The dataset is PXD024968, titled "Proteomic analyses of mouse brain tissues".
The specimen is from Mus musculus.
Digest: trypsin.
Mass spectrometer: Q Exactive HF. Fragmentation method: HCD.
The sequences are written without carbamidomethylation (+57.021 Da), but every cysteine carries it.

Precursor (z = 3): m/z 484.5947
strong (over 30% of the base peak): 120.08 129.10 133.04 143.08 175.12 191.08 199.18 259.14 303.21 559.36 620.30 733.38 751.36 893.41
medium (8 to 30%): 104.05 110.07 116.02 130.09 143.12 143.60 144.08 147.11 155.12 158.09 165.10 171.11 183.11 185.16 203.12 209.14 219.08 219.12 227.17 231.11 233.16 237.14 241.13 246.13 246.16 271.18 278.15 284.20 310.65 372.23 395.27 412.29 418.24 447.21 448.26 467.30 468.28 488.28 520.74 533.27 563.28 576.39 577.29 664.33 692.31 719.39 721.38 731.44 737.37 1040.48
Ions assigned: 175.12 y1 +R; 303.21 y2 +K; 418.24 y3 +D; 533.27 y4 +D; 620.30 y5 +S; 310.65 y5++; 733.38 y6 +L; 893.41 y7 +C; 447.21 y7++; 1040.48 y8 +F; 520.74 y8++; 577.29 y9++ +L; 412.29 b4; 559.36 b5 +F; 719.39 b6 +C; 158.09 y1-NH3; 143.60 y2-NH3++; 183.11 b2-NH3; 395.27 b4-NH3; 271.18 b5-H2O++; 143.12 AV-CO internal; 171.11 AV internal; 284.20 AVL internal; 120.08 immonium F; 133.04 immonium C(cam)
Leading candidate: KAVLFCLSDDKR
Posterior probability: 0.99
Elemental formula: C63H106N18O19S
Precursor error: +1.4 ppm
Matched intensity: 46%
Backbone bonds with an ion: 9 of 11
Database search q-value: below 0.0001
Protein: Cofilin-2 (Cfl2, P45591)
Position in protein: 34-45